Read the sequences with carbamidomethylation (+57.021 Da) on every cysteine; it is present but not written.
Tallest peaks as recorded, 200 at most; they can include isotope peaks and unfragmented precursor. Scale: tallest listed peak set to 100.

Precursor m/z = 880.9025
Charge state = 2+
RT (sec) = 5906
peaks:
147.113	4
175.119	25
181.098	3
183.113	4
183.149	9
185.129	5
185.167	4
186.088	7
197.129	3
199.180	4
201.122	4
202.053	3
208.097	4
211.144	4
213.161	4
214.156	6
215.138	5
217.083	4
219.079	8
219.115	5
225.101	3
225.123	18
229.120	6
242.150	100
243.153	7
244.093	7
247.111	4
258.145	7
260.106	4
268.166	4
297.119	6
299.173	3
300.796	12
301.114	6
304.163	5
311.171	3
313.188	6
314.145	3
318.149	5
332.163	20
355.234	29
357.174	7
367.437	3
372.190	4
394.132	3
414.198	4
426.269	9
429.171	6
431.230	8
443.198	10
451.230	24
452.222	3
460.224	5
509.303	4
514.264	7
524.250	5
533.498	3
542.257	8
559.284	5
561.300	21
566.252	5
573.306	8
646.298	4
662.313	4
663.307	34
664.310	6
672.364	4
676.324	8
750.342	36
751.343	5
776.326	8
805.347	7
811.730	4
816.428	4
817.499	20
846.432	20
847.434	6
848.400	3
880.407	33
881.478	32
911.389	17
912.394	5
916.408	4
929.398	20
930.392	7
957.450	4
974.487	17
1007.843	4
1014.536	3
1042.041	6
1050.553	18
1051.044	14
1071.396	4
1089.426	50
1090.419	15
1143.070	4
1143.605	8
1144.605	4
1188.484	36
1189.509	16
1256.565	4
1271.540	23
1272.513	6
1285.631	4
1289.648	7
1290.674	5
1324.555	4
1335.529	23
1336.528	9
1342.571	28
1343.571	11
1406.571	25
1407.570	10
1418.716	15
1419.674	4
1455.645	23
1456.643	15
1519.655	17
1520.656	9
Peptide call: not identified
Precursor neutral mass: 1759.790 Da

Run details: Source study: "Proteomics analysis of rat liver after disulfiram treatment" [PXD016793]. Sample organism: Rattus norvegicus. The study asks how long-term dietary disulfiram changes the liver proteome in relation to its anti-obesity effects. Male Sprague-Dawley rats were fed standard diet alone or supplemented with a low or high dose of disulfiram for 12 weeks (8 per group). Livers were analysed by label-free proteomics. Experimental condition: strain: Sprague-Dawley; material: liver; treatment: none (standard diet alone); dose: 0 mg/kg body weight; medium: standard diet; time: 12 weeks. Digestion of the proteins employed trypsin. Note that the data were acquired on Q Exactive with HCD fragmentation.